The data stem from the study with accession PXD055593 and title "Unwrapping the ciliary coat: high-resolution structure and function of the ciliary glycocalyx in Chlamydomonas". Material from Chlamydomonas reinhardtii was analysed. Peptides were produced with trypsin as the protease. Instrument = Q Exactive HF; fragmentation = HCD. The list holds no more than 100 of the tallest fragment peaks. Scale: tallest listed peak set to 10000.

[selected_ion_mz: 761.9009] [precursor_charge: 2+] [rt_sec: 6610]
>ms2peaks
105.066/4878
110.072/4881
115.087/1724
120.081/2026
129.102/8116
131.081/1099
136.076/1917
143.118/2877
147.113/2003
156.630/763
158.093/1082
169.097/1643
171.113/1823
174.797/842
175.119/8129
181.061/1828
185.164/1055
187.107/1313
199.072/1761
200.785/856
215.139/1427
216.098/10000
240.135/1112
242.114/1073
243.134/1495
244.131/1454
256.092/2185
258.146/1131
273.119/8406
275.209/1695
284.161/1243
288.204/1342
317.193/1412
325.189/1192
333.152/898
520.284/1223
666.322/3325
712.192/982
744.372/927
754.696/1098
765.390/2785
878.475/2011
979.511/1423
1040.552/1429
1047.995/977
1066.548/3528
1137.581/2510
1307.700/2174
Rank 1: SQGLASTLVGYEAAR
Conf.: almost certain, 99%
Theoretical neutral mass: 1521.7787 Da
Precursor mass error: +5.6 ppm
Share of listed intensity explained: 53%
Observed mass: 1521.787 Da
Stretches of unproven order: S1-Q2, G10-E12
Fragment assignments: 216.098 [b2], 273.119 [b3], 175.119 [y1], 1066.548 [y10], 666.322 [y6], 143.118 [GL-CO internal], 765.390 [y7], 1137.581 [y11], 256.092 [b3-NH3], 1307.700 [y13], 878.475 [y8], 136.076 [Y immonium], 171.113 [GL internal], 199.072 [b2-NH3], 215.139 [TL internal], 979.511 [y9], 317.193 [y3], 158.093 [y1-NH3]